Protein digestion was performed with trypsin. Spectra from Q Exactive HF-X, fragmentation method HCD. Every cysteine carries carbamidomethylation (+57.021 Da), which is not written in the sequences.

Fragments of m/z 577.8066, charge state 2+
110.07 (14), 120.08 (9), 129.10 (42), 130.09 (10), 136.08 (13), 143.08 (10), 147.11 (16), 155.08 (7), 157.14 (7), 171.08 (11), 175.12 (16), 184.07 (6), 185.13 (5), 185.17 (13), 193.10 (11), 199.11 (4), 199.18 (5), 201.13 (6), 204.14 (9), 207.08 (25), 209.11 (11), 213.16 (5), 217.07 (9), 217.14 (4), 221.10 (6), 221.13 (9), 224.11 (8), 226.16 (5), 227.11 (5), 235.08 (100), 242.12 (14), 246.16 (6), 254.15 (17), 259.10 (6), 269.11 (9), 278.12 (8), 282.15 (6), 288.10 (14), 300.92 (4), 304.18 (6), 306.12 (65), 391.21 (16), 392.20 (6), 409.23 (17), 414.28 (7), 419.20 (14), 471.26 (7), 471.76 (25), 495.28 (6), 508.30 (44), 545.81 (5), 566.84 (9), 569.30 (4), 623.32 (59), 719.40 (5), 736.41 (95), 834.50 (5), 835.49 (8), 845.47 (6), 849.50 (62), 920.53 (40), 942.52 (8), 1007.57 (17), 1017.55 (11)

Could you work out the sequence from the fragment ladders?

The 2+ precursor ion, m/z 577.8066, has neutral mass 1153.599 Da.

y ions in order from the C-terminus, measured from water plus a proton (19.018):
y1 175.12: +156.10 = R
y2 246.16: +71.04 = A
y3 409.23: +163.07 = Y
y4 508.30: +99.07 = V
y5 623.32: +115.02 = D
y6 736.41: +113.09 = L/I
y7 849.50: +113.09 = L/I
y8 920.53: +71.03 = A
y9 1007.57: +87.04 = S
Last y ion to whole peptide (MH+): 147.04 = M(+15.99)

From a start of one proton (1.007), the b ions read from the N-terminal end:
b2 235.08: +234.07 = a gap that could be M(+15.99) + S
b3 306.12: +71.04 = A
b4 419.20: +113.08 = L/I

The peptide comes out as M(ox)SAIIDVYAR, calculated mass 1153.580 Da. Telling L from I takes more than these masses.

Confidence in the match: near certain, 99%
Assigned peaks:
235.08 → b2
736.41 → y6
306.12 → b3
849.50 → y7
623.32 → y5
508.30 → y4
920.53 → y8
207.08 → a2
1007.57 → y9
409.23 → y3
175.12 → y1
391.21 → a4
288.10 → b3-18
242.12 → b3-64
419.20 → b4
136.08 → immonium Y
171.08 → b2-64
217.07 → b2-18
278.12 → a3
157.14 → internal AI-28
392.20 → y3-17
246.16 → y2
495.28 → y9-18(2+)
545.81 → p-64(2+)
185.13 → internal AI
569.30 → p-17(2+)